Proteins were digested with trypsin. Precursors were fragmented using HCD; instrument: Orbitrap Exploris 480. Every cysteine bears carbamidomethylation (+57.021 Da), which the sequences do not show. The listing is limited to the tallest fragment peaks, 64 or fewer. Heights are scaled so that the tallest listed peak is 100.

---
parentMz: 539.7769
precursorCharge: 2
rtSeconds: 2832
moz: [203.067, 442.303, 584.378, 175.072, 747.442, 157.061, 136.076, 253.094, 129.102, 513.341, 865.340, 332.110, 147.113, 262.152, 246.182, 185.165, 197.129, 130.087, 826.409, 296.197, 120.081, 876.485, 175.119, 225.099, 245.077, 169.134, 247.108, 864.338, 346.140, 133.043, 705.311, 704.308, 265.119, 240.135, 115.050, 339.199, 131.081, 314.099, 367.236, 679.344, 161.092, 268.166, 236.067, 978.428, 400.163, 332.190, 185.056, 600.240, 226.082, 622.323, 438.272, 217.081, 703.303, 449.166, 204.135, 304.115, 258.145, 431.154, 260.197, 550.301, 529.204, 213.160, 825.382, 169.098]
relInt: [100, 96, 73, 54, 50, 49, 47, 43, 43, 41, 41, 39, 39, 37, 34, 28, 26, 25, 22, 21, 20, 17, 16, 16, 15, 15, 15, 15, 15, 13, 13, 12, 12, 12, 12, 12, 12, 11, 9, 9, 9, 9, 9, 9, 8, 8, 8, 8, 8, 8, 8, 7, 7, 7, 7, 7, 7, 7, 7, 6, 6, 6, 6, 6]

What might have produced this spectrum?
SDEYAAPVVK
ID confidence: 99%
Runners-up: none found

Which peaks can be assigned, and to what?
129.102 y1-H2O, 130.087 y1-NH3, 136.076 immonium Y, 147.113 y1, 169.098 internal AP, 169.134 internal PV-CO, 175.072 a2, 185.056 b2-H2O, 197.129 internal PV, 203.067 b2, 217.081 internal DE-CO, 240.135 internal AAP, 245.077 internal DE, 246.182 y2, 268.166 internal APV, 296.197 internal PVV, 304.115 a3, 314.099 b3-H2O, 332.110 b3, 367.236 internal APVV, 442.303 y4, 513.341 y5, 584.378 y6, 747.442 y7, 876.485 y8
Further peaks fit a co-eluting peptide: DHFEAFGQK [z=2] - 253.094 b2, 400.163 b3, 529.204 b4, 550.301 y5, 600.240 b5, 679.344 y6, 826.409 y7